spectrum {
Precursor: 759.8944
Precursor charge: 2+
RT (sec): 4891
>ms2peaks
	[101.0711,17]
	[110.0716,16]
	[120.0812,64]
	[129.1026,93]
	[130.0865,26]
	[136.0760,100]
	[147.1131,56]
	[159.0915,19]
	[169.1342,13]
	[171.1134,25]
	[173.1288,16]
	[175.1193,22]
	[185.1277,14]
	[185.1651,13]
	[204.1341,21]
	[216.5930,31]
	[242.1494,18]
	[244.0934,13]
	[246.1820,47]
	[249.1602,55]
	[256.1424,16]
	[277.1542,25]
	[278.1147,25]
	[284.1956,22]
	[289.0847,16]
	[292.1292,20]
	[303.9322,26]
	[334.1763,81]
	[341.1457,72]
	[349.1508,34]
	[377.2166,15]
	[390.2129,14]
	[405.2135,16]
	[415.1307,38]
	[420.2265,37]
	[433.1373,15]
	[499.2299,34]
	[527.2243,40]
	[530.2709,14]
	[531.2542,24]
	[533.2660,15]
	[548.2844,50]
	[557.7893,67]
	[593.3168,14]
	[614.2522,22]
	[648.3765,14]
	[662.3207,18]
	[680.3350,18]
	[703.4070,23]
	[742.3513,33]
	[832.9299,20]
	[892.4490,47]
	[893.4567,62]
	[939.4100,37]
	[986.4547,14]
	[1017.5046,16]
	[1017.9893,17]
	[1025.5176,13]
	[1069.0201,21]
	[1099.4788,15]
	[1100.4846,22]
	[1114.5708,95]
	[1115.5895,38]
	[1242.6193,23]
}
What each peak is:
147.1131 y1+ +K
1114.5708 y10+
557.7893 y10++
1242.6193 y12+ +GA
277.1542 b2+ +LY
334.1763 b3+ +G
405.2135 b4+ +A
129.1026 y1-H2O+
130.0865 y1-NH3+
249.1602 a2+
377.2166 a4+
292.1292 int(YGA)
110.0716 Imm-H
120.0812 Imm-F
136.0760 Imm-Y
Sequences that fit:
1) LYGAPGVEFMGLHK (0.90)
Formula: C71H107N17O18S; Error: +2.7 ppm; Bond coverage: 4 of 13; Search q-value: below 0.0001; Protein: LLGL scribble cell polarity complex component 2 (Llgl2, Q3TJ91); Taxon: Mus musculus; Observed mass: 1517.774 Da

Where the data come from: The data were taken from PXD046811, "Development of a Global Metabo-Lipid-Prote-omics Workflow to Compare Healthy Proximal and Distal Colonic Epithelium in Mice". The sample comes from Mus musculus. Recorded for this sample: genotype: wild type; health: healthy. Proteolytic enzyme: trypsin. Spectra from Q Exactive HF-X, fragmentation method HCD.